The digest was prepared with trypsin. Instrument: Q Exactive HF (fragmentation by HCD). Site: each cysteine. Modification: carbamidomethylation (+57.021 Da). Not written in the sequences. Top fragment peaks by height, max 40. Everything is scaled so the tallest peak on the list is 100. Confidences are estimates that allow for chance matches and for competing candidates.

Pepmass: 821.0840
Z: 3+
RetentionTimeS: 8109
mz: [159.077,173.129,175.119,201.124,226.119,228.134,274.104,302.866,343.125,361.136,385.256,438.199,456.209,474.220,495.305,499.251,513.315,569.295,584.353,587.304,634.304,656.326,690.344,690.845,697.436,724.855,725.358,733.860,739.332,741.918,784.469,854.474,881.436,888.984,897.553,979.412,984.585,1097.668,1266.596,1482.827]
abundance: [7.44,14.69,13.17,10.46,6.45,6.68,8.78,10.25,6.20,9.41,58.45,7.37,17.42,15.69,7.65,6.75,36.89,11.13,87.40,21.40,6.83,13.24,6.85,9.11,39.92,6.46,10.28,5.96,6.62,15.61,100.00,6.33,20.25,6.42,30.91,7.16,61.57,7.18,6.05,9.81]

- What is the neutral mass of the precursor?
  2460.230 Da, where the mass equals 3 times (m/z − 1.00728).

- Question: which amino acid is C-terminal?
  The residue is arginine (R).

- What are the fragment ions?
  175.119 y1; 385.256 y3; 513.315 y4; 584.353 y5; 697.436 y6; 784.469 y7; 897.553 y8; 984.585 y9; 1097.668 y10; 1482.827 y14; 741.918 y14²⁺; 854.474 y16²⁺; 159.077 b2; 274.104 b3; 361.136 b4; 474.220 b5; 587.304 b6; 979.412 b9; 495.305 y4-H2O; 888.984 y17-H3PO4²⁺; 343.125 b4-H2O; 456.209 b5-H2O; 569.295 b6-H2O; 656.326 b7-H3PO4; 881.436 b9-H3PO4; 1266.596 b13-H3PO4; 173.129 int(SL-CO); 201.124 int(SL); 226.119 int(PQ); 228.134 int(NL); 499.251 int(PSSNL)

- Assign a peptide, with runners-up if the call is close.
  - SADSLLS[Phospho]PQPSSNLSLSLAQPLR (0.99)

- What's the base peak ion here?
  That peak, m/z 784.469, is y7: the last 7 residues (SLAQPLR), charge 1+.

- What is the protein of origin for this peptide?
  Nesprin-1 (SYNE1, Q8NF91), residues 8244 to 8266.

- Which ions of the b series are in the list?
  b2, b3, b4, b5, b6 and b9.